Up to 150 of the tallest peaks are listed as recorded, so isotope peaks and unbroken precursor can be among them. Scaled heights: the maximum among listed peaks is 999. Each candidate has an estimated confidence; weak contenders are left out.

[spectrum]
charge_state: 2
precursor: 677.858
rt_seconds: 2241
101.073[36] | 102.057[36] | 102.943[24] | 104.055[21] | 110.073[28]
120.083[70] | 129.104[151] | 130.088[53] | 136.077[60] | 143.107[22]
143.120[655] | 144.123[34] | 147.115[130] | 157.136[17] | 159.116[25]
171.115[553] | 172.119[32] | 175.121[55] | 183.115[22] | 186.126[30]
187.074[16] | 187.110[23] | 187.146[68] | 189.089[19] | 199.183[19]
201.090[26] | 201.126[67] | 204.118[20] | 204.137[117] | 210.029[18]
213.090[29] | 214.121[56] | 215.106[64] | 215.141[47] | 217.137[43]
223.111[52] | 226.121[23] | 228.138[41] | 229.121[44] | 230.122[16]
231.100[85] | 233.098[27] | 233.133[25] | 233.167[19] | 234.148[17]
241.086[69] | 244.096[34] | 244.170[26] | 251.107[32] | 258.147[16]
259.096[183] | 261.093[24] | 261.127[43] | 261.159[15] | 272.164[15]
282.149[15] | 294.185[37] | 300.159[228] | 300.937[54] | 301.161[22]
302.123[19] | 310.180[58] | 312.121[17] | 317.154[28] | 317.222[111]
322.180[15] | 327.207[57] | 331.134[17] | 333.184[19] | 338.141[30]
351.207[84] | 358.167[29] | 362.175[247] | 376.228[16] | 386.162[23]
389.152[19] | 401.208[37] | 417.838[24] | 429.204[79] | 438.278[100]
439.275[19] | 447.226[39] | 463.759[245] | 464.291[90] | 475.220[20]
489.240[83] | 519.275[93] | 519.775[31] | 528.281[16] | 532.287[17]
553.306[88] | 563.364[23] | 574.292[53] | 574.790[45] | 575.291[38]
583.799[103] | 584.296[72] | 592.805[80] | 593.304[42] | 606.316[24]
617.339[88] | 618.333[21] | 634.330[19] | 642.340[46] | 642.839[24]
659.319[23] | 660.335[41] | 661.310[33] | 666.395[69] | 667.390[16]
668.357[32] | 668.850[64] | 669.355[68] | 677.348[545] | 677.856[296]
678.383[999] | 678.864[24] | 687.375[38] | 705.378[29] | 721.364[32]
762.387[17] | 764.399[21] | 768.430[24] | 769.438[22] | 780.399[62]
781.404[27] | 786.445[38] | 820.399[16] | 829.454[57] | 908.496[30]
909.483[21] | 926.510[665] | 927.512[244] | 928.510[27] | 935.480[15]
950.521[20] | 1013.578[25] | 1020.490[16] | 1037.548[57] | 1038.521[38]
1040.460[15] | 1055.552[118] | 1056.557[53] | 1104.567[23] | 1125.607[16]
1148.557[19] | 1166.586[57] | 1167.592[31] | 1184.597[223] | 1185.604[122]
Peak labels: 147.115: y1+ +K; 310.180: y2+ +Y; 438.278: y3+ +K; 553.306: y4+ +D; 666.395: y5+ +L; 829.454: y6+ +Y; 926.510: y7+ +P; 463.759: y7++; 1055.552: y8+ +E; 528.281: y8++; 1184.597: y9+ +E; 592.805: y9++; 642.340: y10++ +V; 171.115: b2+ +AV; 300.159: b3+ +E; 429.204: b4+ +E; 129.104: y1-H2O+; 130.088: y1-NH3+; 908.496: y7-H2O+; 909.483: y7-NH3+; 1037.548: y8-H2O+; 1038.521: y8-NH3+; 519.275: y8-H2O++; 1166.586: y9-H2O+; 583.799: y9-H2O++; 282.149: b3-H2O+; 143.120: a2+; 272.164: a3+; 401.208: a4+; 668.850: prec-H2O++; 677.856: prec++; 201.126: VE-CO internal; 229.121: VE internal; 231.100: EE-CO internal; 233.133: PY-CO internal; 241.086: EE-H2O internal; 259.096: EE internal; 261.127: PY internal; 358.167: VEE internal; 489.240: PYLD internal; 617.339: PYLDK internal; 780.399: PYLDKY internal; 102.057: imm(E); 136.077: imm(Y); 144.123: a2+ M+1; 172.119: b2+ M+1; 230.122: VE internal M+1; 301.161: b3+ M+1; 519.775: y8-H2O++ M+1; 584.296: y9-H2O++ M+1; 593.304: y9++ M+1; 642.839: y10++ M+1; 669.355: prec-H2O++ M+1; 781.404: PYLDKY internal M+1; 927.512: y7+ M+1; 928.510: y7+ M+2; 1056.557: y8+ M+1; 1167.592: y9-H2O+ M+1; 1185.604: y9+ M+1
Peptide call: AVEEPYLDKYK, 99%
Modified residues: none; Elemental formula: C63H95N13O20; Monoisotopic mass: 1353.6816 Da; Explained intensity: 57%; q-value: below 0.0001; Protein match: Signal peptidase I (lepB, A0A2R8A0B8); Taxon: Carnobacterium divergens; Neutral mass: 1353.701 Da

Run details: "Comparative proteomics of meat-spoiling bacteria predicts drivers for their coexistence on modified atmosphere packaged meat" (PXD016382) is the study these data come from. The sample: material: bacterial cells; medium: meat simulation medium; time: exponential growth phase. For digestion, trypsin was used. Spectra were acquired by HCD fragmentation; the instrument was Q Exactive HF-X.